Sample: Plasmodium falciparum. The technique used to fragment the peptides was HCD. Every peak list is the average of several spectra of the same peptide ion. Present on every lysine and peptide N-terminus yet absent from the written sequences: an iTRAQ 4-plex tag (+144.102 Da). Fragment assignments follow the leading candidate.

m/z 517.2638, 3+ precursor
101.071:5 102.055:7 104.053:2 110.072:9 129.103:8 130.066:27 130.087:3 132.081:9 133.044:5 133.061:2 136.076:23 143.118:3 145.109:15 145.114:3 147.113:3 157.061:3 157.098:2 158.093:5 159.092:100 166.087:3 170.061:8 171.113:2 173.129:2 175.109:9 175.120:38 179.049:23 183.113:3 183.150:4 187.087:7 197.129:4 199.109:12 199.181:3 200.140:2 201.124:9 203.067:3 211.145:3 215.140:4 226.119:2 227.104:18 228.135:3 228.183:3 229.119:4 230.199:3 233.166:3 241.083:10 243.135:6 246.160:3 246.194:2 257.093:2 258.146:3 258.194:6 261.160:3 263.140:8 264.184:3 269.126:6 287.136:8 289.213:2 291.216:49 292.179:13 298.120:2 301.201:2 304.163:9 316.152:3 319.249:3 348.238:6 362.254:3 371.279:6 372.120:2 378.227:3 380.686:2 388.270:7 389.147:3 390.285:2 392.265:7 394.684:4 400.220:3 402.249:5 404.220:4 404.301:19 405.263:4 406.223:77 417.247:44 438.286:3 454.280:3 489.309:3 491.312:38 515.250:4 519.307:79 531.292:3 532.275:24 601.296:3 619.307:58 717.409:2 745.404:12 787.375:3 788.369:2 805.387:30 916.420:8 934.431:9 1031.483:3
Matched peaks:
175.12  y1
304.16  y2
417.25  y3
532.28  y4
619.31  y5
805.39  y6
934.43  y7
1031.48  y8
292.18  b1
406.22  b2
519.31  b3
745.40  b5
158.09  y1-NH3
287.14  y2-NH3
400.22  y3-NH3
515.25  y4-NH3
601.30  y5-H2O
787.38  y6-H2O
788.37  y6-NH3
394.68  y6-NH3²⁺
916.42  y7-H2O
264.18  a1
378.23  a2
491.31  a3
717.41  a5
183.15  int IP-CO
199.11  int PE-CO
200.14  int NI-CO
201.12  int DI-CO
203.07  int SD
211.15  int IP
215.14  int IE-CO
227.10  int PE
228.14  int NI
229.12  int DI
243.14  int IE
316.15  int SDI
389.15  int WSD
102.06  Imm-E
159.09  Imm-W
145.11  intact tag
Candidates:
#1 FNIPEWSDIER, 0.99
Modifications: only the fixed ones
Bond coverage: 10 of 10
Residues the ladder does not order: none